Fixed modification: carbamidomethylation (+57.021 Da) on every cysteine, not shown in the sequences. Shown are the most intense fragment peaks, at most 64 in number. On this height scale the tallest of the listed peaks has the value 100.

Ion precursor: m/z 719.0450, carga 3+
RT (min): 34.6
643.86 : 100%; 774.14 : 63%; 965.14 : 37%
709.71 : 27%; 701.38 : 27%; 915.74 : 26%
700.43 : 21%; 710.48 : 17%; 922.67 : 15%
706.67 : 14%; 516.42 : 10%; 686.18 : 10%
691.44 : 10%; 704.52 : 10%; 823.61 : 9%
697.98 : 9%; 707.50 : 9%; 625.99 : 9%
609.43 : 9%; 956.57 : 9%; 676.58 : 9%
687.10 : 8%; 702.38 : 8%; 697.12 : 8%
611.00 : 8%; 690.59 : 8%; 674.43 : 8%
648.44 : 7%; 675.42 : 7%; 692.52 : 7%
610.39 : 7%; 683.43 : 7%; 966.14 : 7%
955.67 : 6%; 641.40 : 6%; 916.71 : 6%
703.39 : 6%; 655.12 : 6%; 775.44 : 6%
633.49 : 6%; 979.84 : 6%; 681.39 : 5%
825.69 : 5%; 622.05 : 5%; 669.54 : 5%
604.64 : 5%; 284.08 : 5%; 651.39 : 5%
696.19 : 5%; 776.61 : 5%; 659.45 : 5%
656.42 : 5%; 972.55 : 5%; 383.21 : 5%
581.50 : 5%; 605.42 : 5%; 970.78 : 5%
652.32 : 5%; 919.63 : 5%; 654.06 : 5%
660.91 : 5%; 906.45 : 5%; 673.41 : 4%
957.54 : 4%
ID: PEPWVPPSSAPREPSSPLPK
ID confidence: probable
Next best: none
PTMs: none | Monoisotopic mass: 2154.1110 Da | Precursor mass error: +1.0 ppm | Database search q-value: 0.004 | Neutral mass: 2154.113 Da | Peptide ends: one end was not made by the enzyme | Order not fixed by the main ion series: P1-E2, P3-W4, P6-S8, S9-R12, E13-K20
What each peak is:
633.49 → y_12++
774.14 → y_15++
823.61 → y_16++
965.14 → y_18++
643.86 → y_18+++
609.43 → b_5
651.39 → b_12++

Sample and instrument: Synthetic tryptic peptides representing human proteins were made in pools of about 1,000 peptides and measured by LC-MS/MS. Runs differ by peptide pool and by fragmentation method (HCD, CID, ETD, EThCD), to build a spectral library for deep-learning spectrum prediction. Sample details: run type: standard; material: synthetic tryptic peptide pool. The fragmentation method was CID, and the measurements were made on Orbitrap Fusion ETD. Expect fragment mass errors of up to 0.5 m/z. These are synthetic peptides, not a digest.